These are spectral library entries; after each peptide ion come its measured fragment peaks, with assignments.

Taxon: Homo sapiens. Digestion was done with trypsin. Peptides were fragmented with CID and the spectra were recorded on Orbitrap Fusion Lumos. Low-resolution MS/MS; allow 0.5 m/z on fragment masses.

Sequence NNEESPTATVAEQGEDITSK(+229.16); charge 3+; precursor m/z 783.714
358.0 → 9.38 [b3];
376.2 → 43.95 [y1];
415.2 → 15.28;
427.9 → 10.35;
463.2 → 71.48 [y2];
487.1 → 14.86 [b4];
553.8 → 10.85 [y8++];
564.3 → 100.00 [y3];
574.0 → 13.29;
575.0 → 9.87;
618.2 → 16.59;
624.4 → 15.15;
644.5 → 11.29;
653.9 → 51.81 [y10++];
663.7 → 18.66;
677.4 → 12.32 [y4];
703.3 → 42.87 [y11++];
709.3 → 9.57;
716.2 → 12.56;
725.5 → 22.61;
726.5 → 13.72;
729.2 → 10.49;
734.9 → 13.49;
739.4 → 11.03;
743.5 → 10.14;
752.0 → 23.85;
754.1 → 36.99 [y12++];
754.9 → 10.01;
760.0 → 11.58;
765.7 → 26.15;
771.6 → 26.56;
808.0 → 12.88;
826.1 → 10.52;
836.9 → 17.04 [b16++];
840.4 → 22.36 [y14++];
841.3 → 9.69;
843.5 → 15.25;
860.6 → 11.91;
884.6 → 25.42;
888.5 → 76.81 [y15++];
893.5 → 70.95 [b17++];
921.7 → 11.01;
922.8 → 13.04;
925.5 → 11.63;
926.3 → 9.58;
932.3 → 33.86 [y16++];
944.0 → 86.13 [b18++];
944.8 → 9.77;
969.8 → 13.12;
977.4 → 11.69;
978.5 → 80.76 [y7];
979.3 → 18.07 [y7 isotope];
987.3 → 21.46;
996.5 → 10.37 [y17++];
1025.4 → 13.33 [b10-H2O];
1026.4 → 15.99;
1034.6 → 21.81;
1035.7 → 14.20;
1043.4 → 22.78 [b10];
1044.3 → 11.47 [b10 isotope];
1061.2 → 9.79 [y18++];
1089.4 → 9.48;
1114.5 → 12.50 [b11];
1243.5 → 14.44 [b12]
ID confidence: near certain

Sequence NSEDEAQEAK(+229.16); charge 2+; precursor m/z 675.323
230.2 → 9.66;
271.1 → 69.68;
272.0 → 8.83;
319.1 → 5.57;
331.1 → 8.28 [b3];
376.1 → 33.91 [y1];
405.0 → 5.80;
406.3 → 7.58;
415.1 → 7.64;
418.4 → 8.09;
446.1 → 6.19 [b4];
447.4 → 33.79 [y2];
463.1 → 8.95;
495.3 → 5.63;
512.9 → 9.64;
527.9 → 6.00;
532.1 → 6.93;
545.7 → 7.66;
550.5 → 14.76;
558.0 → 8.33;
565.8 → 7.28 [y8-H2O++];
574.5 → 8.39;
575.4 → 8.53;
576.2 → 33.33 [y3];
576.9 → 24.01;
577.9 → 10.82;
579.7 → 12.19;
585.9 → 11.14;
587.6 → 12.38;
591.7 → 12.07;
602.3 → 5.94;
609.1 → 13.68;
611.1 → 5.62;
613.4 → 12.87;
617.3 → 26.42;
623.1 → 15.12;
626.3 → 48.71;
627.5 → 15.76;
628.1 → 7.98 [b6-H2O];
629.1 → 14.07 [b6-NH3];
631.2 → 12.05;
640.3 → 9.93;
641.4 → 18.82;
644.0 → 8.17;
646.0 → 15.19 [b6];
652.5 → 7.64;
655.0 → 6.90;
657.1 → 100.00;
658.3 → 11.89;
664.1 → 14.72;
666.0 → 21.40;
704.5 → 16.39 [y4];
739.4 → 7.09;
757.0 → 6.81;
775.4 → 26.34 [y5];
855.1 → 6.41;
903.3 → 31.37 [b8];
940.2 → 5.40;
956.3 → 11.01 [b9-H2O];
957.3 → 7.67;
973.8 → 8.87;
1017.5 → 6.01;
1080.0 → 7.99;
1149.4 → 6.04
ID confidence: near certain

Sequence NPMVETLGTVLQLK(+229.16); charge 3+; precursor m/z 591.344
242.0 → 8.25;
287.0 → 5.61;
309.1 → 10.85 [y3++];
365.7 → 14.59 [y4++];
376.2 → 93.36 [y1];
377.2 → 13.48 [y1 isotope];
431.0 → 8.56;
432.1 → 4.91;
436.3 → 6.96;
442.2 → 8.75 [b4];
458.2 → 6.41;
463.2 → 5.39 [b9-H2O++];
466.2 → 7.59;
471.3 → 5.06 [y2-H2O];
472.3 → 6.46;
473.2 → 8.25;
489.3 → 41.41 [y2];
490.2 → 10.73 [y2 isotope];
499.1 → 6.27;
500.2 → 10.38;
501.1 → 8.51;
503.1 → 5.34;
512.9 → 33.15 [b10-H2O++];
521.8 → 34.99 [b10++];
532.9 → 6.85;
538.0 → 4.81;
539.9 → 6.16;
545.2 → 5.89;
555.3 → 7.35;
556.1 → 4.90;
557.8 → 5.94;
563.3 → 5.85;
569.5 → 5.18;
571.1 → 7.17 [b5];
571.7 → 19.08;
573.2 → 36.01;
574.2 → 11.79;
578.2 → 51.17 [b11++];
579.0 → 12.72;
579.8 → 8.47;
581.4 → 12.21;
582.2 → 10.64;
582.8 → 5.63;
584.9 → 5.37;
600.5 → 5.82;
617.4 → 32.18 [y3];
642.4 → 21.50 [b12++];
650.7 → 6.04;
679.3 → 7.30;
682.0 → 5.44;
684.4 → 5.69;
690.0 → 17.82 [b13-H2O++];
698.9 → 100.00 [b13++];
699.8 → 4.84;
707.2 → 9.31;
713.1 → 13.72;
730.4 → 6.15 [y4];
743.2 → 14.49;
785.4 → 5.79 [b7];
842.3 → 4.90 [b8];
943.5 → 6.14 [b9];
1024.5 → 14.31 [b10-H2O];
1025.5 → 9.48 [b10-H2O isotope];
1042.5 → 10.84 [b10]
ID confidence: near certain

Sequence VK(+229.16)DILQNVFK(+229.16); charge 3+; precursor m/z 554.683
342.1 → 1.75;
376.3 → 16.11 [y1];
377.2 → 1.85 [y1 isotope];
386.0 → 2.05;
399.7 → 4.26;
407.1 → 2.12;
424.1 → 3.51;
432.8 → 8.23 [y5++];
438.8 → 1.76;
440.4 → 2.25;
441.3 → 1.77;
448.4 → 2.50;
449.9 → 3.45;
455.0 → 3.52;
455.9 → 1.80;
457.1 → 3.55;
463.9 → 12.63 [b6++];
473.3 → 1.99;
489.4 → 4.72 [y6++];
491.3 → 1.76;
496.3 → 2.05;
498.2 → 3.63;
503.7 → 2.40;
505.0 → 4.93;
506.2 → 4.26;
512.3 → 19.82;
513.5 → 2.18;
514.5 → 1.88;
518.9 → 2.06;
520.0 → 3.20;
521.0 → 23.27 [b7++];
522.3 → 2.41;
523.3 → 100.00 [y2];
524.2 → 17.16 [y2 isotope];
535.4 → 1.79;
537.0 → 4.74;
539.2 → 2.26;
542.3 → 1.89;
543.3 → 3.08;
545.7 → 5.01;
547.9 → 1.99;
548.9 → 5.26;
561.7 → 37.48 [b8-H2O++ or b8-NH3++];
562.4 → 10.01;
570.4 → 88.62 [b8++];
571.4 → 3.19;
572.4 → 4.29 [b3];
586.2 → 1.74;
616.2 → 2.11;
622.4 → 10.65 [y3];
623.4 → 3.27 [y3 isotope];
635.4 → 6.88;
644.0 → 14.47 [b9++];
685.4 → 3.91 [b4];
689.6 → 4.33;
695.5 → 7.23;
736.5 → 9.64 [y4];
737.4 → 2.15 [y4 isotope];
798.5 → 6.27 [b5];
799.5 → 1.76 [b5 isotope];
857.6 → 1.99;
864.5 → 2.44 [y5];
914.2 → 2.12;
926.6 → 3.35 [b6]
ID confidence: near certain